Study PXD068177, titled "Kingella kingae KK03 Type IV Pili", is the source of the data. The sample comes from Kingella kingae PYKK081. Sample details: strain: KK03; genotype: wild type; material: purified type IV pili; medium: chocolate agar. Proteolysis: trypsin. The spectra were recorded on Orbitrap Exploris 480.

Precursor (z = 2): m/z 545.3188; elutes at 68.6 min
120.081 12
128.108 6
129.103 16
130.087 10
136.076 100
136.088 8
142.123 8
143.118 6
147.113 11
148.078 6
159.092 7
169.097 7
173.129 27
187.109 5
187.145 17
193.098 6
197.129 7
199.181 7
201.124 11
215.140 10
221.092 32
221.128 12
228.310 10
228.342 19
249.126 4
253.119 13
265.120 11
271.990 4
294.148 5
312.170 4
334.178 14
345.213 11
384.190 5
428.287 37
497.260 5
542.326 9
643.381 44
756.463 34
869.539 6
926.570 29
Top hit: YGLLTNPALK 99%
Modifications: none | Molecular formula: C51H84N12O14 | Theoretical neutral mass: 1088.6230 Da | Mass error: +0.0 ppm | Share of listed intensity explained: 66% | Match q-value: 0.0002 | Species: Kingella kingae | Precursor neutral mass: 1088.623 Da
Fragment ions:
* 136.076 = imm Y
* 643.381 = y6
* 428.287 = y4
* 756.463 = y7
* 221.092 = b2
* 926.570 = y9
* 187.145 = internal-LT-CO
* 129.103 = y1-H2O
* 334.178 = b3
* 147.113 = y1
* 215.140 = internal-LT
* 130.087 = y1-NH3
* 542.326 = y5
* 197.129 = internal-LT-H2O
* 169.097 = internal-PA
* 193.098 = a2
* 869.539 = y8
* 384.190 = internal-TNPA